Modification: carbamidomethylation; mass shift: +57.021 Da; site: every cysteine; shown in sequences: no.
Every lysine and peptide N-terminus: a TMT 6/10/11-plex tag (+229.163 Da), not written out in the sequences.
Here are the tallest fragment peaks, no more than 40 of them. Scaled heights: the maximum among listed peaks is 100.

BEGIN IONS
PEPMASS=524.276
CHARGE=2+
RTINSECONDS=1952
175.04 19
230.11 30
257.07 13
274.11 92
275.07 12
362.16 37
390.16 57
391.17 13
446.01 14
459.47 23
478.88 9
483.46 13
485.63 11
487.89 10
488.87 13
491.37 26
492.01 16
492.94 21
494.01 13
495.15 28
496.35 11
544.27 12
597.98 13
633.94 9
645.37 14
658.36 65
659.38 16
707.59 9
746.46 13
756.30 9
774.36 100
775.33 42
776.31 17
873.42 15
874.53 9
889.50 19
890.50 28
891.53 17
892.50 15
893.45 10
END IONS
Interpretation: CPGTEVR
Probability correct: 95%
PTMs: only the fixed ones
Calculated monoisotopic mass: 1046.5382 Da
Intensity explained: 55%
Bond coverage: 5 of 6
Residues the ladder does not order: P2-G3
Marked peaks: 175.04 [y1] | 274.11 [y2] | 658.36 [y6] | 390.16 [b1] | 544.27 [b3] | 645.37 [b4] | 774.36 [b5] | 873.42 [b6] | 756.30 [b5-H2O] | 362.16 [a1] | 391.17 [b1 13C] | 659.38 [y6 13C] | 775.33 [b5 13C] | 874.53 [b6 13C]

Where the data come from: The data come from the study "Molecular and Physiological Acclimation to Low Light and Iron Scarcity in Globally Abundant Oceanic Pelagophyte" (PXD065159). The sample was obtained from Pelagomonas calceolata. Enzyme used for proteolysis: trypsin. The instrument was LTQ Orbitrap Velos, and the fragmentation method was CID. Expect fragment mass errors of up to 0.5 m/z.